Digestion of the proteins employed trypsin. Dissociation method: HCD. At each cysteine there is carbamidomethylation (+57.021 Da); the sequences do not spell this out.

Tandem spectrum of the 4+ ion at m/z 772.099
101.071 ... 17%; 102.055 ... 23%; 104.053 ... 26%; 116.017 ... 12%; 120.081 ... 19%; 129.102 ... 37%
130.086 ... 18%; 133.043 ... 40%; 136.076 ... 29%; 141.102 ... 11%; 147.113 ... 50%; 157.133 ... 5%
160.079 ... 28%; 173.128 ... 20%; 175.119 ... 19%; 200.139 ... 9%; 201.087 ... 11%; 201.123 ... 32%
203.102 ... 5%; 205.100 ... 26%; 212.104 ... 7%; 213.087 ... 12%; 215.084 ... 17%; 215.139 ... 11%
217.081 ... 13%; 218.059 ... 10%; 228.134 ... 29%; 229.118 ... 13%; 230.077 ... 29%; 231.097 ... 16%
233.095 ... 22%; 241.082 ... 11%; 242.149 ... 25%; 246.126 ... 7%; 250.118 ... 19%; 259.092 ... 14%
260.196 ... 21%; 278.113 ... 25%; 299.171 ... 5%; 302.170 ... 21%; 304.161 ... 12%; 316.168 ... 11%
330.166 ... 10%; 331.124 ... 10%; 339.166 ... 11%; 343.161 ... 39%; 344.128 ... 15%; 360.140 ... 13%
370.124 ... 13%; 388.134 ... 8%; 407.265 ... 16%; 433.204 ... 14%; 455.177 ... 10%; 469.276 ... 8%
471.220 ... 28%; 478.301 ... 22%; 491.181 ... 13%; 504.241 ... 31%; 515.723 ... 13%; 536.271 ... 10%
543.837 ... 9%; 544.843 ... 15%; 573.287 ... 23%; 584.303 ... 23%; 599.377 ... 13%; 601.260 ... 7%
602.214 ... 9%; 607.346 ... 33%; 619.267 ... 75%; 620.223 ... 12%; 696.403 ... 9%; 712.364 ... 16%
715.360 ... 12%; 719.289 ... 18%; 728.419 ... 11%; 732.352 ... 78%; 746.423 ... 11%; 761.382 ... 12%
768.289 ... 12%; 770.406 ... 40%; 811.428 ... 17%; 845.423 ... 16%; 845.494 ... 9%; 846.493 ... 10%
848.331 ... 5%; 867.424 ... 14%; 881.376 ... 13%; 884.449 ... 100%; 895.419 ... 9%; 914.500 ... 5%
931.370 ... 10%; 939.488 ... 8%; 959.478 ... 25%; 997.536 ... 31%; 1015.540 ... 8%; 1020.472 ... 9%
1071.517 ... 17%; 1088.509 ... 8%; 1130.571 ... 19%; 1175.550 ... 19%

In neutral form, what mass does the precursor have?
The value is 3084.367 Da, the product of (m/z − 1.00728) and 4.

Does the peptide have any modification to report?
Modifications to report: none.

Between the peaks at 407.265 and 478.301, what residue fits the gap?
Delta = 71.036; match: alanine (A) (residue mass 71.037).

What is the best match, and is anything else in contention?
MTEEEVETVLAGHEDSNGCINYEAFLK (confidence 0.99)

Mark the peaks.
| m/z | ion |
|---|---|
| 147.113 | y1 |
| 260.196 | y2 |
| 407.265 | y3 |
| 478.301 | y4 |
| 607.346 | y5 |
| 770.406 | y6 |
| 884.449 | y7 |
| 997.536 | y8 |
| 233.095 | b2 |
| 491.181 | b4 |
| 620.223 | b5 |
| 719.289 | b6 |
| 848.331 | b7 |
| 129.102 | y1-18 |
| 130.086 | y1-17 |
| 867.424 | y7-17 |
| 215.084 | b2-18 |
| 344.128 | b3-18 |
| 602.214 | b5-18 |
| 931.370 | b8-18 |
| 205.100 | a2 |
| 242.149 | internal-LAG |
| 330.166 | internal-VET |
| 360.140 | internal-TEE |
| 370.124 | internal-EEE-18 |
| 388.134 | internal-EEE |
| 102.055 | immonium E |
| 104.053 | immonium M |
| 120.081 | immonium F |
| 133.043 | immonium C(cam) |
| 136.076 | immonium Y |

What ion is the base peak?
m/z 884.449, ion y7, the last 7 residues (NYEAFLK), charge 1+.